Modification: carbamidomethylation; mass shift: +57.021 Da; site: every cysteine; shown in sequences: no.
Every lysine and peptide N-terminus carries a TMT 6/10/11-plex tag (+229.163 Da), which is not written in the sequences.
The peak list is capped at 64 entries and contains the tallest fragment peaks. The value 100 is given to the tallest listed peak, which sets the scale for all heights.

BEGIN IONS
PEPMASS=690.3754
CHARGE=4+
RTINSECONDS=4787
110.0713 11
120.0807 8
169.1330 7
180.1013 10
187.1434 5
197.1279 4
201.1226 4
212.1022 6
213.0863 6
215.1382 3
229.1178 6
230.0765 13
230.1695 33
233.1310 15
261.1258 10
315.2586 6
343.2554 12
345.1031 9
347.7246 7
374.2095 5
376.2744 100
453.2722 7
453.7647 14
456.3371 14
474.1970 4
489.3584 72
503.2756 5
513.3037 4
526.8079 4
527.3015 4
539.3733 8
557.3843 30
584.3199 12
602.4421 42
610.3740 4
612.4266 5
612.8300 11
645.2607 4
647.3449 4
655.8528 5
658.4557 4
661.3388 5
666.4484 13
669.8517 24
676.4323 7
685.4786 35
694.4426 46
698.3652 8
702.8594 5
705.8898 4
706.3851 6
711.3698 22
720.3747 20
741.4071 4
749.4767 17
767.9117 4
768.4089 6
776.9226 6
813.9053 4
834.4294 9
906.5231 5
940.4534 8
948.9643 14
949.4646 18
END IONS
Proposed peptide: IITHPN[+0.9840]FNGNTLDNDIM[+15.9949]LIK (more likely than not, 75%); IITHPNFN[+0.9840]GNTLDNDIM[+15.9949]LIK (less likely, 20%)
Protein match: Trypsin (P00761) | Protein positions: 78-97 | Protein's organism: Sus scrofa
Assignments (first sequence): 110.07: H immonium | 120.08: F immonium | 187.14: internal IT-CO | 197.13: internal IT-H2O | 201.12: internal LD-CO | 213.09: internal PN[+0.9840] | 215.14: internal IT | 229.12: internal LD | 230.08: internal DN | 230.17: cleaved tag | 233.13: internal IM[+15.9949]-CO | 261.13: internal IM[+15.9949] | 315.26: a1 | 343.26: b1 | 345.10: internal DND | 347.72: b4++ | 374.21: internal IM[+15.9949]L | 376.27: y1 | 453.76: b6++ | 456.34: b2 | 474.20: internal PN[+0.9840]FN | 489.36: y2 | 527.30: b7++ | 539.37: b3-H2O | 557.38: b3 | 584.32: b8++ | 602.44: y3 | 612.83: b9++ | 645.26: internal PN[+0.9840]FNGN | 661.34: b10-NH3++ | 666.45: a4 | 669.85: b10++ | 676.43: b4-H2O | 685.48: y4-CH4SO | 694.44: b4 | 711.37: b11-H2O++ | 720.37: b11++ | 749.48: y4 | 767.91: y11++ | 768.41: b12-NH3++ | 776.92: b12++ | 834.43: b13++ | 906.52: b6 | 940.45: b15-NH3++ | 948.96: b15++ | 949.46: b15++ 13C

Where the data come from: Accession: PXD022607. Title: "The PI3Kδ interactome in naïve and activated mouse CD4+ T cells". Sample from Mus musculus. Conditions of this sample: material: CD4+ T cell blasts; extract: streptavidin affinity purification; mixed: p110δ-AviTag vs control pull-down, unstimulated vs TCR-stimulated. Protease used: trypsin. Acquisition: HCD on Q Exactive Plus.